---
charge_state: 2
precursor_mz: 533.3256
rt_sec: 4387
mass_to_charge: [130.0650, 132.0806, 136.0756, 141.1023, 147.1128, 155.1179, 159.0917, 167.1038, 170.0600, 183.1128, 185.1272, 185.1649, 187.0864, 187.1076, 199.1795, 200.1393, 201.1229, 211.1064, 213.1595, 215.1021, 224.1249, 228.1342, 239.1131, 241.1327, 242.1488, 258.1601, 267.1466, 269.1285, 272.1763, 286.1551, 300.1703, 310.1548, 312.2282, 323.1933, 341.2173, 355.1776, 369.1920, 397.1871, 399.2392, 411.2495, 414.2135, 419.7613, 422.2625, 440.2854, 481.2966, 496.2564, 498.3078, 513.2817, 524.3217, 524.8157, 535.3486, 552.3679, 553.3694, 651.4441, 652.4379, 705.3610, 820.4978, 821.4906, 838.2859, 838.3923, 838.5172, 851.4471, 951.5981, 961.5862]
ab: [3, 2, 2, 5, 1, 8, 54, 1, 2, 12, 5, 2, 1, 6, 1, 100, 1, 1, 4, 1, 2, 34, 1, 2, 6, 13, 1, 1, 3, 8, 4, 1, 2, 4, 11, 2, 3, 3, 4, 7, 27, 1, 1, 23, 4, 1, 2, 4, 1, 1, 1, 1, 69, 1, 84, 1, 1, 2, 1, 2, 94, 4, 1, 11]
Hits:
#1 NLWVLVVGR[Label:13C(6)15N(4)] (almost certain, 99%)
Calculated monoisotopic mass: 1064.6370 Da | Precursor mass error: -0.3 ppm | Bond coverage: 8 of 8 | Protein match: Carboxypeptidase M (CPM, P14384) | Location: 56-64 | Organism: Homo sapiens | Neutral mass: 1064.637 Da | Order not shown by the fragments: none
Peaks accounted for: 159.0917: imm(W); 185.1272: y(1)+; 185.1649: internal VL-CO; 200.1393: a(2)+; 211.1064: b(2)-NH3+; 213.1595: internal VL; 228.1342: b(2)+; 242.1488: y(2)+; 258.1601: internal WV-CO; 272.1763: internal LW-CO; 286.1551: internal WV; 300.1703: internal LW; 312.2282: internal VLV; 341.2173: y(3)+; 397.1871: b(3)-NH3+; 399.2392: internal LWV; 411.2495: y(7)-NH3++; 414.2135: b(3)+; 419.7613: y(7)++; 440.2854: y(4)+; 496.2564: b(4)-NH3+; 498.3078: internal WVLV; 513.2817: b(4)+; 524.3217: prec-H2O++; 524.8157: prec-NH3++; 553.3694: y(5)+; 652.4379: y(6)+; 821.4906: y(7)-NH3+; 838.5172: y(7)+; 951.5981: y(8)+

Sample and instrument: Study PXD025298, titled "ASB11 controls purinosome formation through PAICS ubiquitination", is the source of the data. Species sampled: Homo sapiens. The sample: material: kidney cells; treatment: proteasome inhibitor MG132; dose: 1 mM; time: 16 hours; medium: SILAC DMEM with 10% dialyzed fetal bovine serum; extract: K-ε-GG ubiquitin remnant peptide enrichment; method: SILAC (heavy Arg10/Lys6 vs light), Orbitrap Elite; silac mix: ASB11 overexpression (heavy) vs empty vector (light). Digested with trypsin. The peptide ions were fragmented by HCD.